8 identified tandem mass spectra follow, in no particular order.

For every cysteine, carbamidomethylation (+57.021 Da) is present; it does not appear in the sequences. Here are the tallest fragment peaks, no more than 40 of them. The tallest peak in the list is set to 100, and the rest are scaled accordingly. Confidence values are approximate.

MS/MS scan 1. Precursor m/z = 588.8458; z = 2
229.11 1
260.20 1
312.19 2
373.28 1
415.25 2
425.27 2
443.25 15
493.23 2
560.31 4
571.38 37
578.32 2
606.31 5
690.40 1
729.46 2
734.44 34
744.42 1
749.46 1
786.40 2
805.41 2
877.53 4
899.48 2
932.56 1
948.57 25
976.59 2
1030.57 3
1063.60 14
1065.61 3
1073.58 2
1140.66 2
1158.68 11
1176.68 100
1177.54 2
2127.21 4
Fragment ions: 260.20: y2 +LK | 373.28: y3 +L | 571.38: y5 +PT | 734.44: y6 +Y | 948.57: y7 +K[+86.0368] | 1063.60: y8 +D | 229.11: b2 +LD | 443.25: b3 +K[+86.0368] | 606.31: b4 +Y | 1030.57: b8 | 786.40: b6-H2O | 899.48: b7-H2O | 415.25: a3 | 578.32: a4 | 1176.68: parent | 493.23: DK[+86.0368]Y internal
Proposed peptides:
#1 LDK[+86.0368]YPTLLK [90%]
Molecular formula: C56H93N11O16; Error: -2.7 ppm; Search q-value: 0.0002; Source protein: Rho guanine nucleotide exchange factor 7 (Arhgef7, Q9ES28); Precursor neutral mass: 1175.677 Da

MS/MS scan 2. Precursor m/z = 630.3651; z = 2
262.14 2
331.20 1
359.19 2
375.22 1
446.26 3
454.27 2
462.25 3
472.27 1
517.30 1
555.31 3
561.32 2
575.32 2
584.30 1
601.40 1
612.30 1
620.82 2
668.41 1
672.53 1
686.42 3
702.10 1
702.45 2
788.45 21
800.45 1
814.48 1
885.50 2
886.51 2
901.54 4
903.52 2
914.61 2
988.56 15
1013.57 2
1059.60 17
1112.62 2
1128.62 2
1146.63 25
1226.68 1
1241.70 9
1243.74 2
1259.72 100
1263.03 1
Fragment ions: 262.14: y2 +DK | 375.22: y3 +L | 446.26: y4 +A | 788.45: y6 +K[+86.0368]Q | 901.54: y7 +L | 988.56: y8 +S | 1059.60: y9 +A | 1146.63: y10 +S | 359.19: b4 | 472.27: b5 +L | 814.48: b7 +K[+86.0368]Q | 885.50: b8 +A | 1128.62: y10-H2O | 454.27: b5-H2O | 668.41: b6-H2O | 331.20: a4 | 1259.72: parent
Proposed peptides:
#1 ISASLK[+86.0368]QALDK [90%]
Molecular formula: C55H98N14O19; Error: +1.9 ppm; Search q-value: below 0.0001; Source protein: Cysteine and histidine-rich domain-containing protein 1 (Chordc1, Q9D1P4); Precursor neutral mass: 1258.716 Da

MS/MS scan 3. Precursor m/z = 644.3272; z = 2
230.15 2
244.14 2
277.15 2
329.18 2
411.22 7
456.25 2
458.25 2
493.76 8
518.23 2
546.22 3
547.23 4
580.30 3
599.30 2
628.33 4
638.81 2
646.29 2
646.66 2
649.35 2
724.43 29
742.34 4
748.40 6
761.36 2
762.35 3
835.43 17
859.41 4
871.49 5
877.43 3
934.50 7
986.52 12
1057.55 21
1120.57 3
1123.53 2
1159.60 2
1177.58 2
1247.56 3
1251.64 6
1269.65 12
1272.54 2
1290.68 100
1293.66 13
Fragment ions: 411.22: y3 +YTK | 724.43: y5 +K[+86.0368]V | 871.49: y6 +F | 986.52: y7 +D | 493.76: y7^2 | 1057.55: y8 +A | 877.43: b7 | 230.15: y2-H2O | 546.22: b5-H2O | 859.41: b7-H2O | 1123.53: b9-H2O
Proposed peptides:
#1 ETADFK[+86.0368]VYTK [90%]
Molecular formula: C59H90N12O20; Error: +0.3 ppm; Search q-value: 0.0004; Source protein: Filamin-A (Flna, Q8BTM8); Precursor neutral mass: 1286.640 Da

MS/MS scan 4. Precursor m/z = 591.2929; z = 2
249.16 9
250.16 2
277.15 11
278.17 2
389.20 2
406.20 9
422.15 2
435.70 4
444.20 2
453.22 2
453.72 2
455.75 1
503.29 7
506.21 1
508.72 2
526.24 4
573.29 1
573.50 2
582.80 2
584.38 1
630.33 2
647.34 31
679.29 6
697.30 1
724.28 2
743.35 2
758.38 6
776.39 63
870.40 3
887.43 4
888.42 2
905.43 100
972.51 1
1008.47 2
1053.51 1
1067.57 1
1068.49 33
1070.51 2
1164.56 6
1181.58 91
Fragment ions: 503.29: y3 +NK[+86.0368]R | 647.34: y5 +GS | 776.39: y6 +E | 905.43: y7 +E | 453.22: y7^2 | 1068.49: y8 +Y | 277.15: b2 +LY | 406.20: b3 +E | 679.29: b6 +EGS | 573.29: y4-NH3 | 758.38: y6-H2O | 526.24: y8-NH3^2 | 249.16: a2 | 1181.58: parent | 422.15: YEE internal | 453.72: y7^2 iso1
Proposed peptides:
#1 LYEEGSNK[+86.0368]R [90%]
Molecular formula: C50H80N14O19; Error: -1.0 ppm; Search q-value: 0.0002; Source protein: Proteasome subunit alpha type-3 (Psma3, O70435); Precursor neutral mass: 1180.571 Da

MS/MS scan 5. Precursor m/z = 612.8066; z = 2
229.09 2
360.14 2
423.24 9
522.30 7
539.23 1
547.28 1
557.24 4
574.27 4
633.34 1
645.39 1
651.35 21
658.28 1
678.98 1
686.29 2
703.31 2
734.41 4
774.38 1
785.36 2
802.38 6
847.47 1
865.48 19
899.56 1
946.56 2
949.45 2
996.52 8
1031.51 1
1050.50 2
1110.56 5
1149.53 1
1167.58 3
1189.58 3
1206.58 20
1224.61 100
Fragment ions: 423.24: y3 +FTR | 522.30: y4 +V | 651.35: y5 +E | 865.48: y6 +K[+86.0368] | 996.52: y7 +M | 1110.56: y8 +N | 1167.58: y9 +G | 229.09: b3 +GGN | 360.14: b4 +M | 574.27: b5 +K[+86.0368] | 703.31: b6 +E | 802.38: b7 +V | 949.45: b8 +F | 1050.50: b9 +T | 633.34: y5-H2O | 847.47: y6-H2O | 547.28: y8-NH3^2 | 557.24: b5-NH3 | 686.29: b6-NH3 | 774.38: a7
Proposed peptides:
#1 GGNMK[+86.0368]EVFTR [90%]
Molecular formula: C52H85N15O17S; Error: +1.5 ppm; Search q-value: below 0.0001; Source protein: Creatine kinase B-type (Ckb, Q04447); Precursor neutral mass: 1223.599 Da

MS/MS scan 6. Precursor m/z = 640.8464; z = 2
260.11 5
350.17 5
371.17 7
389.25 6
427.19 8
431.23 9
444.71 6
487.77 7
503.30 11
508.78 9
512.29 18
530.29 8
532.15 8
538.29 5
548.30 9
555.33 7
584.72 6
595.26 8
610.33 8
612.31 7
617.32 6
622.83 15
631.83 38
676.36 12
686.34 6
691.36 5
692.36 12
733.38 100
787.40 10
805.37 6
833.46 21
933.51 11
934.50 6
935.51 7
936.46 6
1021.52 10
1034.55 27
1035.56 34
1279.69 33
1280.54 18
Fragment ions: 389.25: y2 +K[+86.0368]R | 676.36: y5 +SAE | 733.38: y6 +G | 933.51: y8 +TV | 1034.55: y9 +T | 548.30: b5 | 692.36: b7 +GS | 508.78: y9-H2O^2 | 431.23: b4-H2O | 530.29: b5-H2O | 631.83: parent-H2O^2 | 350.17: FTT internal | 1035.56: y9 iso1
Proposed peptides:
#1 VFTTVGSAEK[+86.0368]R [90%]
Molecular formula: C56H93N15O19; Error: +0.8 ppm; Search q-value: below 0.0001; Source protein: Fatty acid synthase (Fasn, P19096); Precursor neutral mass: 1279.678 Da

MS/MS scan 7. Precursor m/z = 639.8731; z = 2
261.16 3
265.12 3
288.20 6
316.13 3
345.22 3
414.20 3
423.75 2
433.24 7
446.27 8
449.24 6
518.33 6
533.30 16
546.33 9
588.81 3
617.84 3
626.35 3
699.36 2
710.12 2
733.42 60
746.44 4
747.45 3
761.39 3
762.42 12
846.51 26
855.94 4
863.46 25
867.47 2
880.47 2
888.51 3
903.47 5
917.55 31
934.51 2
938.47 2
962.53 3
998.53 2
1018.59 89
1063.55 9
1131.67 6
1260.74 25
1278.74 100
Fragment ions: 288.20: y2 +LR | 345.22: y3 +G | 446.27: y4 +T | 533.30: y5 +S | 733.42: y6 +K[+72.0211] | 846.51: y7 +L | 423.75: y7^2 | 917.55: y8 +A | 1018.59: y9 +T | 1131.67: y10 +I | 261.16: b2 +FI | 433.24: b4 +TA | 546.33: b5 +L | 746.44: b6 +K[+72.0211] | 934.51: b8 +ST | 1278.74: parent
Proposed peptides:
#1 FITALK[+72.0211]STGLR [90%]
Molecular formula: C58H99N15O17; Error: -2.1 ppm; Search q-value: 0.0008; Source protein: Glutaminase kidney isoform, mitochondrial (Gls, D3Z7P3); Precursor neutral mass: 1277.732 Da

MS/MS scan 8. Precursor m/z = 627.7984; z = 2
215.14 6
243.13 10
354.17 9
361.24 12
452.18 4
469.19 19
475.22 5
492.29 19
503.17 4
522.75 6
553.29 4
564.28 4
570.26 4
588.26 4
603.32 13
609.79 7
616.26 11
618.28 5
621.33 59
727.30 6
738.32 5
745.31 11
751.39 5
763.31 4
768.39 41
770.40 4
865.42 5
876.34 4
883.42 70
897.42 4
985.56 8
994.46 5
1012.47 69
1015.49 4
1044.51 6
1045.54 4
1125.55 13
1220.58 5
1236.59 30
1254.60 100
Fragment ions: 361.24: y2 +K[+86.0368]K | 492.29: y3 +M | 621.33: y4 +E | 768.39: y5 +F | 883.42: y6 +D | 1012.47: y7 +E | 1125.55: y8 +L | 243.13: b2 +EL | 763.31: b6 | 603.32: y4-H2O | 865.42: y6-H2O | 994.46: y7-H2O | 354.17: b3-H2O | 469.19: b4-H2O | 616.26: b5-H2O | 745.31: b6-H2O | 876.34: b7-H2O | 215.14: a2 | 1254.60: parent | 475.22: EMK[+86.0368] internal
Proposed peptides:
#1 ELEDFEMK[+86.0368]K [85%]
#2 ELEDFEMKK[+86.0368] [5%]
Too few site-determining ions to place the modification firmly.
Molecular formula: C55H87N11O20S; Error: -2.2 ppm; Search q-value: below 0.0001; Source protein: ATP-binding cassette sub-family F member 2 (Abcf2, Q99LE6); Precursor neutral mass: 1253.582 Da

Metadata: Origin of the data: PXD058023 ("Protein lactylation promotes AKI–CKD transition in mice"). The material is from Mus musculus. Protease: trypsin. Measurements were performed with timsTOF Pro as the instrument. The peak lists were processed by MaxQuant, which moves fragments of known charge to their 1+ m/z.